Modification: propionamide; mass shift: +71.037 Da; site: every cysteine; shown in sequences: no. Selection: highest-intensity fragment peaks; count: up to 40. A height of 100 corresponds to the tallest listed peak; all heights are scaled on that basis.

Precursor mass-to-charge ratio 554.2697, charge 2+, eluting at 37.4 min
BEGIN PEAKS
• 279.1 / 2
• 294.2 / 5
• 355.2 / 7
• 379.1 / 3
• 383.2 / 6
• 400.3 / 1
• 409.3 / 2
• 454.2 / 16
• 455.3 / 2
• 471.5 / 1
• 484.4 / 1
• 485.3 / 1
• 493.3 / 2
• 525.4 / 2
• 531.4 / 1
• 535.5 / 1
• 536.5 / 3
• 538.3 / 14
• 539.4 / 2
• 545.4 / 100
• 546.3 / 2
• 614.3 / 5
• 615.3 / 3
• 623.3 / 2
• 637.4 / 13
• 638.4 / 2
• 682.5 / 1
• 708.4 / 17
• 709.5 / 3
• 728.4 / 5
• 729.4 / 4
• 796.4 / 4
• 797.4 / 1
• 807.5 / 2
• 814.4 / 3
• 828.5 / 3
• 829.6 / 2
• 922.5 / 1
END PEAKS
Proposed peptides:
1. QGDVAVEDFK, probability 99%
PTMs: none | Formula: C48H74N12O18 | Precursor mass error: +0.4 ppm | Bond coverage: 6 of 9 | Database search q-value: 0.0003 | Organism: Clostridioides difficile | Observed mass: 1106.525 Da
Peak assignments:
294.2  y(2)
383.2  b(4)-NH3
409.3  y(3)
454.2  b(5)-NH3
455.3  b(5)-NH3 13C
538.3  y(4)
539.4  y(4) 13C
545.4  parent-H2O(2+)
637.4  y(5)
638.4  y(5) 13C
708.4  y(6)
709.5  y(6) 13C
796.4  b(8)-H2O
807.5  y(7)
814.4  b(8)

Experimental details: Origin (species): Clostridioides difficile 630. Sample conditions: strain: 630Δerm; material: cells; extract: cytosolic protein fraction; medium: brain heart infusion (BHI) complex medium; time: late exponential phase; internal standard: 15N-labelled cells grown on 15N-CDCM. The protease here was trypsin. Which instrument and fragmentation? LTQ Orbitrap Velos and CID. Low-resolution MS/MS; allow 0.5 m/z on fragment masses.